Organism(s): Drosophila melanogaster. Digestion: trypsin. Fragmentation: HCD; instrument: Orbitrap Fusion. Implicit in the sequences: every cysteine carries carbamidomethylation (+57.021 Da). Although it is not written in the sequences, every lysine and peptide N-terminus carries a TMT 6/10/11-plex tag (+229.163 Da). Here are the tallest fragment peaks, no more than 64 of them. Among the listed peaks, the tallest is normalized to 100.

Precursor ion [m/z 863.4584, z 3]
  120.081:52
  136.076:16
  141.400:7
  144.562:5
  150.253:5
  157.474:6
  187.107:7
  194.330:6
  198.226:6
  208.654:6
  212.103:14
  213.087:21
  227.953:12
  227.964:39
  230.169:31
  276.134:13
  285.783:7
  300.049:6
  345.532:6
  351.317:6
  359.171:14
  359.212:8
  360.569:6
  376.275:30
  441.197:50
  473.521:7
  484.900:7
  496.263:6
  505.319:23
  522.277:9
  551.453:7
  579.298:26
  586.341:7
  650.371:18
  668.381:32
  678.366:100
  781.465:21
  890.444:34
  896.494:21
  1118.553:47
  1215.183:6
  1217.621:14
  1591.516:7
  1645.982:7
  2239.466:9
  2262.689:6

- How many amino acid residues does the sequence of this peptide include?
  Residue count: 18.

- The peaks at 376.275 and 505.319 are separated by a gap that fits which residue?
  Observed 129.044, residue mass 129.043, matched to glutamate (E).

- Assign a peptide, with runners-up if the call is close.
  EYGVPDIDVFQTVDLYEK
Estimated confidence: secure

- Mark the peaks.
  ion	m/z
b4+	678.366
imm(F)	120.081
internal PDID	441.197
b8+	1118.553
b6+	890.444
y3+	668.381
tag ion	230.169
y1+	376.275
b3+	579.298
y2+	505.319
y5+	896.494
internal PD	213.087
y4+	781.465
y3-H2O+	650.371
imm(Y)	136.076
b9+	1217.621
internal FQ	276.134
b2+	522.277
b1+	359.212

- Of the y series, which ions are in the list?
  y1, y2, y3, y4 and y5.

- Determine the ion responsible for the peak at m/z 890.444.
  Assignment for m/z 890.444: b6+, i.e. the first 6 residues (EYGVPD), charge 1+.

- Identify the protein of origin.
  Muscle-specific protein 20 (Mp20, P14318), residues 88 to 105.

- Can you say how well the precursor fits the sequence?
  From the calculated m/z, 863.4561, an error of +2.7 ppm follows.